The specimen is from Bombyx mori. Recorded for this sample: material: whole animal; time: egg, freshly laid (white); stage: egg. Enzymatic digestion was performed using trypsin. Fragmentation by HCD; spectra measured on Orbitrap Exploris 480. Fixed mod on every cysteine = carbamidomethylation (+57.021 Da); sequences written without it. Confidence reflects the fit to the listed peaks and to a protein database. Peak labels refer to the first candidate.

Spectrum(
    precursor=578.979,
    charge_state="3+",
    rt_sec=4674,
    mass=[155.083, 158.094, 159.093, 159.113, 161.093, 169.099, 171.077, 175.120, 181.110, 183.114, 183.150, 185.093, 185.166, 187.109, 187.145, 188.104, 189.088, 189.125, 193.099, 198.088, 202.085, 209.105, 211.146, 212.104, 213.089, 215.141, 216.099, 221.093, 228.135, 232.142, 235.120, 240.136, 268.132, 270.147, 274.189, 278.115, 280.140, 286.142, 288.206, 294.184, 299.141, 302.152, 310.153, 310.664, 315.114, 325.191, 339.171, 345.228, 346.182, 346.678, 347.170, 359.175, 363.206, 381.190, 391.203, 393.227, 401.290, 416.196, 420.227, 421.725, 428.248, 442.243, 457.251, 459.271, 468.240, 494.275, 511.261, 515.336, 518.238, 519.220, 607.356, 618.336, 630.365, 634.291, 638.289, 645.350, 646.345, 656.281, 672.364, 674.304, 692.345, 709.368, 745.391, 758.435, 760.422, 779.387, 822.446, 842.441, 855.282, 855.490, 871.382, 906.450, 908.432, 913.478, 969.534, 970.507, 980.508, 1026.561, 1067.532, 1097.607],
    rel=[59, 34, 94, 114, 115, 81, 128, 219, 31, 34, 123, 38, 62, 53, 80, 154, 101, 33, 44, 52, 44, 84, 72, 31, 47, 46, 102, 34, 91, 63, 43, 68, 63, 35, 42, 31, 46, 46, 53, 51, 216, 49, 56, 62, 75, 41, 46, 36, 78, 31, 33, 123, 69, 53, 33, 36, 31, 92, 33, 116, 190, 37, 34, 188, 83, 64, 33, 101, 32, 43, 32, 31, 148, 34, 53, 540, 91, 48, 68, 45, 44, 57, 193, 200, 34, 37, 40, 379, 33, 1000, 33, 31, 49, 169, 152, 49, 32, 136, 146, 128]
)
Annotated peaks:
- 175.120: y1 +R
- 288.206: y2 +L
- 401.290: y3 +I
- 515.336: y4 +N
- 630.365: y5 +D
- 745.391: y6 +D
- 842.441: y7 +P
- 421.725: y7++
- 913.478: y8 +A
- 457.251: y8++
- 1026.561: y9 +L
- 1097.607: y10 +A
- 760.422: y14++
- 216.099: b2 +NT
- 709.368: b7
- 822.446: b8 +L
- 158.094: y1-NH3
- 198.088: b2-H2O
- 310.664: b6-H2O++
- 692.345: b7-NH3
- 346.182: b7-H2O++
- 346.678: b7-NH3++
- 188.104: a2
- 280.140: int AHA
- 310.153: int TAH
- 381.190: int TAHA
- 393.227: int AHAL
Putative IDs:
* NTLTAHALAPDDNILR, probability 99%
PTMs: none
Cleavages seen: 11 of 15
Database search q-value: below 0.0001
From protein: Angiotensin-converting enzyme (A0A8R2LUS0)
Location: 88-103
Organism: Bombyx mori
Precursor neutral mass: 1733.915 Da
Likely also present: TSNPLWNAVR [z=2] - b2 189.088, y2 274.189, y3 345.228, y4 459.271, y5 645.350, y6 758.435, y7 855.490, y8 969.534